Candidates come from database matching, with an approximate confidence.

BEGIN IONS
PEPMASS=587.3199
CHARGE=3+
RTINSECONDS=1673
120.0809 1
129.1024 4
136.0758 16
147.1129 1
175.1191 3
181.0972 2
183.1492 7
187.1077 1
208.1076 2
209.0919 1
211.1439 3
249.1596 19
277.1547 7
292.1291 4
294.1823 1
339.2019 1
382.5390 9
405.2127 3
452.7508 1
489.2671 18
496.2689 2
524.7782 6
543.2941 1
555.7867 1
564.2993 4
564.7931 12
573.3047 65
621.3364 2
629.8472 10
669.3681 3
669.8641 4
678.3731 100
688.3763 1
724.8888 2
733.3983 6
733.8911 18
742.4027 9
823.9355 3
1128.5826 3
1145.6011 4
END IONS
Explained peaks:
| m/z | ion |
|---|---|
| 175.1191 | y1 +R |
| 452.7508 | y8^2 |
| 496.2689 | y9^2 +S |
| 524.7782 | y10^2 +G |
| 1145.6011 | y11 +P |
| 573.3047 | y11^2 |
| 629.8472 | y12^2 +L |
| 678.3731 | y13^2 +P |
| 742.4027 | y14^2 +Q |
| 823.9355 | y15^2 +Y |
| 277.1547 | b2 +LY |
| 405.2127 | b3 +Q |
| 688.3763 | y6-NH3 |
| 1128.5826 | y11-NH3 |
| 564.2993 | y11-H2O^2 |
| 564.7931 | y11-NH3^2 |
| 621.3364 | y12-NH3^2 |
| 669.3681 | y13-H2O^2 |
| 669.8641 | y13-NH3^2 |
| 733.3983 | y14-H2O^2 |
| 733.8911 | y14-NH3^2 |
| 249.1596 | a2 |
| 183.1492 | internal PL-CO |
| 211.1439 | internal PL |
| 292.1291 | internal YQ |
| 339.2019 | internal QPL |
| 136.0758 | imm(Y) |
Hits:
- LYQPLPGSAQSSSRLR (0.99)
Modifications: none
Elemental formula: C76H126N24O24
Theoretical neutral mass: 1758.9377 Da
Mass error: +0.1 ppm
Share of listed intensity explained: 87%
Observed mass: 1758.938 Da
Order not shown by the fragments: A9-L15

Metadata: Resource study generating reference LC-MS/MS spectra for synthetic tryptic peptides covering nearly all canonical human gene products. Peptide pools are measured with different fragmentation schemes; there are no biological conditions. Experimental condition: run type: standard. Fragmentation | HCD. Source: synthetic peptides.